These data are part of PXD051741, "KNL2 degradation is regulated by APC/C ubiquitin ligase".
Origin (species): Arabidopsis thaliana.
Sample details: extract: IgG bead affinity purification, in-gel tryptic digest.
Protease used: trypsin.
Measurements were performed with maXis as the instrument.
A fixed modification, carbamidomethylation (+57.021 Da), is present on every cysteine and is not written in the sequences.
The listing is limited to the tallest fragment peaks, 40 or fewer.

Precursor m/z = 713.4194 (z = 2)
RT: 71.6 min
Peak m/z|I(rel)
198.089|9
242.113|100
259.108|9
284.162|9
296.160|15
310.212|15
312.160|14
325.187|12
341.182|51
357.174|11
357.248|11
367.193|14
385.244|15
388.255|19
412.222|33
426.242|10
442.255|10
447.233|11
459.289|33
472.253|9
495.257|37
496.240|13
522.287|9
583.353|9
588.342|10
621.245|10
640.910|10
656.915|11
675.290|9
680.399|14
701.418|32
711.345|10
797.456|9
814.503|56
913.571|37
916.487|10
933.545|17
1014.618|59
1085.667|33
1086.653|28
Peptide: [Delta:H(2)C(2)]-TNVATVLLEAGLAK
Estimated confidence: 90%
Error: +0.3 ppm
Bond coverage: 8 of 13
Order taken from the database: T1-N2, L8-E9, G11-K14
Peak identities: 242.113 b2, 341.182 b3, 385.244 int ATVL, 388.255 y4, 412.222 b4, 459.289 y5, 495.257 b5-H2O, 496.240 b5-NH3, 701.418 y7, 814.503 y8, 913.571 y9, 1014.618 y10